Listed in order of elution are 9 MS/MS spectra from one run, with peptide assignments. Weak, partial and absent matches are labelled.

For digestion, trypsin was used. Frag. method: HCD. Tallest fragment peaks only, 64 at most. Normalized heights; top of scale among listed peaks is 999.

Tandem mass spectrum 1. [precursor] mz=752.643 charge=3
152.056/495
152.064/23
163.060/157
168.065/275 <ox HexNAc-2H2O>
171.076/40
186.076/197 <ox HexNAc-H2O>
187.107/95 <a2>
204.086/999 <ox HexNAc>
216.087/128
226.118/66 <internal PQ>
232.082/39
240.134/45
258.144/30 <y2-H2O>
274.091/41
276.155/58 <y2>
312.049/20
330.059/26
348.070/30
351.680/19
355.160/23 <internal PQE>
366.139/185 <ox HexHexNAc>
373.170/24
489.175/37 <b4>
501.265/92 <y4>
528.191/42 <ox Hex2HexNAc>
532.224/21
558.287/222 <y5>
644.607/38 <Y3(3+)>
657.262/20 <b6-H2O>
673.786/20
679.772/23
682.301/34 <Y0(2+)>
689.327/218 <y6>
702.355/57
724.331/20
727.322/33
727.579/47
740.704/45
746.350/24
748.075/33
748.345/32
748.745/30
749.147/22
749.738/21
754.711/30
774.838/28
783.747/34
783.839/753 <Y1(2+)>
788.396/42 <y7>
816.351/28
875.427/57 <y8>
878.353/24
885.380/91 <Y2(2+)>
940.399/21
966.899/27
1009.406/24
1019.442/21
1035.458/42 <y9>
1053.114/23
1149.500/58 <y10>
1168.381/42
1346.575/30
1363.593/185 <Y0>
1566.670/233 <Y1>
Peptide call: DVN(+892.32)C(+57.02)SVMGPQEK (probable, 90%)
Calculated mass: 2254.9080 Da
Intensity explained: 69%
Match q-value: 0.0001
Observed mass: 2254.907 Da

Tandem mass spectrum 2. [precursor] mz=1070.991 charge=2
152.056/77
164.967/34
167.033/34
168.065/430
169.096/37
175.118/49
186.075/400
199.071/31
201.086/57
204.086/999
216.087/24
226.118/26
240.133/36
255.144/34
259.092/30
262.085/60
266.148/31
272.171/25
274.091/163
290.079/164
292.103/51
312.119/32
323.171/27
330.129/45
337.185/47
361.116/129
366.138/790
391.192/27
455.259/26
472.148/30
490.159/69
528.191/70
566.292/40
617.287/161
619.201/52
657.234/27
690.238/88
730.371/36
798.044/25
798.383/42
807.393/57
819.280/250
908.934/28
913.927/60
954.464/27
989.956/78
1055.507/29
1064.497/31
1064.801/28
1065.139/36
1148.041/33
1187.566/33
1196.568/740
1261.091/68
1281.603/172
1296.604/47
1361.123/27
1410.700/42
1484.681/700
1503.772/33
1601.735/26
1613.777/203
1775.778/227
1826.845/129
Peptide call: none found
Observed mass: 2139.967 Da

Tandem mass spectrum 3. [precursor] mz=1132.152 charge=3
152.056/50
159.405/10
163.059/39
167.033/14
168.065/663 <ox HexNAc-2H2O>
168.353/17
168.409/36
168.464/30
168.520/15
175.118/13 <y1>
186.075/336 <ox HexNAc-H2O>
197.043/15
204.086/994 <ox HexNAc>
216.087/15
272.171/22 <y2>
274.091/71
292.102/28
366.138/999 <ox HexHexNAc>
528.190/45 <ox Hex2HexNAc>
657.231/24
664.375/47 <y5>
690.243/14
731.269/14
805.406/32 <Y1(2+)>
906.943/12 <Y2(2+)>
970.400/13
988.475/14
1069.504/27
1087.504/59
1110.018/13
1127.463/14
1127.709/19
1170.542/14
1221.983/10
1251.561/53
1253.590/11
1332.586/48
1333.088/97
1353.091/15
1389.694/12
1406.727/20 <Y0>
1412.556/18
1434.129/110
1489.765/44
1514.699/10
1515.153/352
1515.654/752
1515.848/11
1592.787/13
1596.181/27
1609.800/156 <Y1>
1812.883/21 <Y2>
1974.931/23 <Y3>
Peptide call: GLNLTEDTYKPR with an N-glycan of about 1988 Da, composition not settled (probable, 90%)
Observed mass: 3393.434 Da

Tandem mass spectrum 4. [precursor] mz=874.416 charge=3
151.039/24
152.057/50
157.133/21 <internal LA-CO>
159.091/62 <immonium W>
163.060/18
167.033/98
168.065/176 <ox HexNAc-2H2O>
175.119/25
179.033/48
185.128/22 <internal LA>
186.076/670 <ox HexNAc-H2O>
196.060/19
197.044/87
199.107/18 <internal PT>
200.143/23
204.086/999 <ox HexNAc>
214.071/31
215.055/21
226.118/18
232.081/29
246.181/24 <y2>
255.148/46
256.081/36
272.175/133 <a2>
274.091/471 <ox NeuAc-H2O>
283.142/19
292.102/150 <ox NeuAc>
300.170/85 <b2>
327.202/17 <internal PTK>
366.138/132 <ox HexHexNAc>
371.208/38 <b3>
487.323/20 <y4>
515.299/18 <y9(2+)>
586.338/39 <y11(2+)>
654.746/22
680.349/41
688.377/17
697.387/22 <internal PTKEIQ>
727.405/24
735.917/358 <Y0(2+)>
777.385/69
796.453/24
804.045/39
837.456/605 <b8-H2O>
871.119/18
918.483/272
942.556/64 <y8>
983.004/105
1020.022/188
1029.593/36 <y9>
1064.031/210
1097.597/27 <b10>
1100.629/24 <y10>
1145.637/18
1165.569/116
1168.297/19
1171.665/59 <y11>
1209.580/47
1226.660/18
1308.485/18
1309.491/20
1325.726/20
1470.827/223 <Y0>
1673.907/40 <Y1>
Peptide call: WLAASPTKEIQVK + O-linked sugar of composition HexNAc2Hex1NeuAc2 (+1150.402 Da) (site open) (probable, 90%)
Observed mass: 2620.226 Da

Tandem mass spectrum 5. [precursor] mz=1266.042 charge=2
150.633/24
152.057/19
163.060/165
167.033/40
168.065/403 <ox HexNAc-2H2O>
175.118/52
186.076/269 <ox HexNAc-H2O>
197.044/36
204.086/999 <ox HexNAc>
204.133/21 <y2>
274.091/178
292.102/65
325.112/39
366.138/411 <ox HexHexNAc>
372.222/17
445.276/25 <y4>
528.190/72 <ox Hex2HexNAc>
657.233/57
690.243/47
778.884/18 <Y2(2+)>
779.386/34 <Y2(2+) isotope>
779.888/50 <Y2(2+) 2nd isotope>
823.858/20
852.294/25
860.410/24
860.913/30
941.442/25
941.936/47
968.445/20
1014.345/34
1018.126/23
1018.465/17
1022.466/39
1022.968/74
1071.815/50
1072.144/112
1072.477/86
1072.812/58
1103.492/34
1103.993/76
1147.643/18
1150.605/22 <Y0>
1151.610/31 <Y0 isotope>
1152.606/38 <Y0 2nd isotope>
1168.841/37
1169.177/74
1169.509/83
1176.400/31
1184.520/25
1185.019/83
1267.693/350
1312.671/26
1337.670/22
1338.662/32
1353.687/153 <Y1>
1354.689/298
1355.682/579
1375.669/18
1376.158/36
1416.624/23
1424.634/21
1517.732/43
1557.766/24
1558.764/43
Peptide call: YNLSEVLQGK, glycosylated (about 1378 Da of glycan, composition uncertain), taking the precursor as the M+2 isotope peak (probable, 90%)
Observed mass: 2530.069 Da

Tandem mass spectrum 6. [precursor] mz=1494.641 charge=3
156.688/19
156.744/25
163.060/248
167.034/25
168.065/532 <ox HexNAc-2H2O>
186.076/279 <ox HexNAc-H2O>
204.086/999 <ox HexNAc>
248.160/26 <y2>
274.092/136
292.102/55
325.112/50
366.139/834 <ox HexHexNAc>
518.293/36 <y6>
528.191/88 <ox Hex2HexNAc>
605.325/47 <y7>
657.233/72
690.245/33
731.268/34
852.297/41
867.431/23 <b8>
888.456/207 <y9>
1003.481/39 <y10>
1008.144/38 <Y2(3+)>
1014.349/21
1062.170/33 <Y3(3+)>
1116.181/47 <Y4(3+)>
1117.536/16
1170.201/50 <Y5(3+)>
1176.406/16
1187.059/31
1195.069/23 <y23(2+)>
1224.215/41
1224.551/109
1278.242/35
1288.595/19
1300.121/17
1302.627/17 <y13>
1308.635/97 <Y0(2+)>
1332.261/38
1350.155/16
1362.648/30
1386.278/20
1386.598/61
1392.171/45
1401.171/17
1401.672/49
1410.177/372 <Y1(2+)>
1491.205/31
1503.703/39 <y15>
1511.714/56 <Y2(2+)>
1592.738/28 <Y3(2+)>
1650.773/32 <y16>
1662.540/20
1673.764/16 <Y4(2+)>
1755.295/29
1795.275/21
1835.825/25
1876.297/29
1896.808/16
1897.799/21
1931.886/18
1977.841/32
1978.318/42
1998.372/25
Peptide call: NISSHTNIVFSNGELDPWSGGGVTK, glycosylated (about 1865 Da of glycan, composition uncertain), taking the precursor as the M+1 isotope peak (probable, 90%)
Observed mass: 4480.901 Da

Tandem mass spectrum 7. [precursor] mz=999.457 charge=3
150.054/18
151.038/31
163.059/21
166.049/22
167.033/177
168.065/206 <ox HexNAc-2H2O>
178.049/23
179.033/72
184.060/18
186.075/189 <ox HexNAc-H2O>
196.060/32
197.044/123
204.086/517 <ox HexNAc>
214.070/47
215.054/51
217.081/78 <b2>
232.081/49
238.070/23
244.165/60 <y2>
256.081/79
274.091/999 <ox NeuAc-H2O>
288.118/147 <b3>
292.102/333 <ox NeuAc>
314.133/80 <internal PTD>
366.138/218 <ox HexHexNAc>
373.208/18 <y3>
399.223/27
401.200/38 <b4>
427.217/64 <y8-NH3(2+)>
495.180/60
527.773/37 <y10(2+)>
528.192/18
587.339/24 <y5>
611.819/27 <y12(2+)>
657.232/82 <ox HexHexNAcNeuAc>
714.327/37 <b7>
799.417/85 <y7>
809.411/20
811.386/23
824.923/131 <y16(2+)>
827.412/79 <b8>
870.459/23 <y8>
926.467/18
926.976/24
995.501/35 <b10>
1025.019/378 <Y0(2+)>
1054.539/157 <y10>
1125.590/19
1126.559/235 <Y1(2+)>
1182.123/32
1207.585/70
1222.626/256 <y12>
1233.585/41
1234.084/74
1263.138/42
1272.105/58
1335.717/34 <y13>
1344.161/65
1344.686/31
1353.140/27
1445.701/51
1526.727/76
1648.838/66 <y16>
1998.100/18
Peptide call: SEALPTDLPAPSAPDLTEPK plus O-linked sugar of composition HexNAc1Hex1NeuAc2 (+947.323 Da), site not determined (probable, 90%)
Observed mass: 2995.349 Da

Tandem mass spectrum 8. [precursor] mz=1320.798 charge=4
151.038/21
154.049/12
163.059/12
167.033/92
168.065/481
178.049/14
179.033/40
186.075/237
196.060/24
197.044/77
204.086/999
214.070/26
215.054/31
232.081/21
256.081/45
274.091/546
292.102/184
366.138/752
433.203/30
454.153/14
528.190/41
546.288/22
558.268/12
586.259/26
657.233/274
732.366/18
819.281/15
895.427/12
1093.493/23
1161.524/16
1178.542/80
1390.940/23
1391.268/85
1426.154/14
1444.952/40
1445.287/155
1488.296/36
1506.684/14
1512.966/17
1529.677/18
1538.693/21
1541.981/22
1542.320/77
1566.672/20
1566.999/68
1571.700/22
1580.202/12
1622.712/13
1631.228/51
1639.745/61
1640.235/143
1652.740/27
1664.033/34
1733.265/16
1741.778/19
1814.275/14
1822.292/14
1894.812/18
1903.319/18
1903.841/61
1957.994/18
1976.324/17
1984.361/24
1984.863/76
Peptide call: none found
Observed mass: 5279.163 Da

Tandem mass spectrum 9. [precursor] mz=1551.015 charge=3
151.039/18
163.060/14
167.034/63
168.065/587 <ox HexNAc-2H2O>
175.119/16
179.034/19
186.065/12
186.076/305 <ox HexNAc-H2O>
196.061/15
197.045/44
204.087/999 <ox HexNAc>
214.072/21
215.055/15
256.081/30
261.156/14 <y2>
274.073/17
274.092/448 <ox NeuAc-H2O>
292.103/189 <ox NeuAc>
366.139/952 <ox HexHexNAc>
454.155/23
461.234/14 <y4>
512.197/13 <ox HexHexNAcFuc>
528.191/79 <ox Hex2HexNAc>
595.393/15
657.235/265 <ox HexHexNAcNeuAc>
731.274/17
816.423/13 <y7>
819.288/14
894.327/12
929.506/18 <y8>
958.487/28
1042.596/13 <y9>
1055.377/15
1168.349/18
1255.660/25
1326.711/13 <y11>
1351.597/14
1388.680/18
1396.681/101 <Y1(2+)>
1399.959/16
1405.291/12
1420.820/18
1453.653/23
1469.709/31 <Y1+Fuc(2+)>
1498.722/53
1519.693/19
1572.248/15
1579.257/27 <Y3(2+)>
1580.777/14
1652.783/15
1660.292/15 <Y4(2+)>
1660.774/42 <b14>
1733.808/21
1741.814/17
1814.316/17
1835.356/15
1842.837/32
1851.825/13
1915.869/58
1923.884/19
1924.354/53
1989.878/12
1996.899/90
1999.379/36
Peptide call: LN(+2059.73)WTAADQAYEHFIIQVQEANK at M+2 (probable, 90%)
Calculated mass: 4648.0009 Da
Intensity explained: 80%
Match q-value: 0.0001
Observed mass: 4650.023 Da (M+2 peak)